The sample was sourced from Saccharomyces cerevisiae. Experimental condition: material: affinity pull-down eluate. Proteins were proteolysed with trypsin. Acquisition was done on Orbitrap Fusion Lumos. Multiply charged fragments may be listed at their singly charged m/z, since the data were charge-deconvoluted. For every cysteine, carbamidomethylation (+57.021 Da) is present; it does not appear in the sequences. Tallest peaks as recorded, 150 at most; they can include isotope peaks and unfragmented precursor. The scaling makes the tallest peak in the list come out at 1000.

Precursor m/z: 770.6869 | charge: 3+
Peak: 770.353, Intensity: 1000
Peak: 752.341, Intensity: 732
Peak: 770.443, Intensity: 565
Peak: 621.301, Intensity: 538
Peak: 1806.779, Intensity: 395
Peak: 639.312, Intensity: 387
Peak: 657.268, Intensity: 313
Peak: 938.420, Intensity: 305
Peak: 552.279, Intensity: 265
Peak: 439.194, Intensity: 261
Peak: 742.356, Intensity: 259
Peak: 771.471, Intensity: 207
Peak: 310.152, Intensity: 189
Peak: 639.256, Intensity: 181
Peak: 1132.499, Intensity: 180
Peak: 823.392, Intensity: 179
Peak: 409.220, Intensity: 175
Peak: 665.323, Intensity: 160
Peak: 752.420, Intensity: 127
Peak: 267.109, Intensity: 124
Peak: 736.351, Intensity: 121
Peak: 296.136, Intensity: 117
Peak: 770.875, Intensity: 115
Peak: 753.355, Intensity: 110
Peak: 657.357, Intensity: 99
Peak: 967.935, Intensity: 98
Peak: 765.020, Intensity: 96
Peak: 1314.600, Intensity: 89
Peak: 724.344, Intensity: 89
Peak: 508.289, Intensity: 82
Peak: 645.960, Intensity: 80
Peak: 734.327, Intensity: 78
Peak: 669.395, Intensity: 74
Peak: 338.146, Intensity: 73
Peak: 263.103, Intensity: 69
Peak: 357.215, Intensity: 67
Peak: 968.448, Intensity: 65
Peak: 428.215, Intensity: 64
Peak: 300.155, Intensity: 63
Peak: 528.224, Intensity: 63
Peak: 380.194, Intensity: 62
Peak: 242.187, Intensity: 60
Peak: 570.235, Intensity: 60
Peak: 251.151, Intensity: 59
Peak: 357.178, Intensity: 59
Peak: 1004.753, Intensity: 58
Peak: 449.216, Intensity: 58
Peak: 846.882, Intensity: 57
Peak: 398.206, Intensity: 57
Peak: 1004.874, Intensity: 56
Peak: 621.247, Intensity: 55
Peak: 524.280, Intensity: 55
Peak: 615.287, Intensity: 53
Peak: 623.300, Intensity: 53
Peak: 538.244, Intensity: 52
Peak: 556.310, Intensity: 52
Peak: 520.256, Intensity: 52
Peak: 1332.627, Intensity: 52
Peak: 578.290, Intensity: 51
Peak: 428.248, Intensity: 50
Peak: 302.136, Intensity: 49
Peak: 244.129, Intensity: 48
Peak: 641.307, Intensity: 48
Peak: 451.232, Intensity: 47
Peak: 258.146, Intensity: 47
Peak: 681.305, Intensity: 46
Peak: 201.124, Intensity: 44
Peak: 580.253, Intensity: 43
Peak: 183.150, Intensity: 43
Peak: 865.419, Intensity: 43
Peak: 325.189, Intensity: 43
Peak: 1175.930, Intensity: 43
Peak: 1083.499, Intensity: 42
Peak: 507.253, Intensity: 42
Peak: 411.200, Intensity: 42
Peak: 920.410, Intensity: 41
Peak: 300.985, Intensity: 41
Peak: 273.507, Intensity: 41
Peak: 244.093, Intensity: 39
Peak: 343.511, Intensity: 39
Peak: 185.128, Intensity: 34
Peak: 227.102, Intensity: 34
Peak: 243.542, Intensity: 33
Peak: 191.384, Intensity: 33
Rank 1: FDLKDTEESLGHDSASASSASR (99%)
Modified residues: none
Mass error: -0.8 ppm
Matched intensity: 20%
Cleavages seen: 12 of 21
From protein: ER export of PMA1 protein 1 (EXP1, Q07541)
Organism: Saccharomyces cerevisiae
Neutral mass: 2309.039 Da
Marked peaks:
244.129,b4-17(2+)
258.146,internal SLG
263.103,b2
357.215,internal DLK
507.253,y5
538.244,y11(2+)
578.290,y6
623.300,y13(2+)
665.323,y7
765.020,prec-17(3+)
823.392,y9
920.410,y10-18
938.420,y10
967.935,y19(2+)
1132.499,y12
1314.600,y14-18
1332.627,y14
1806.779,y18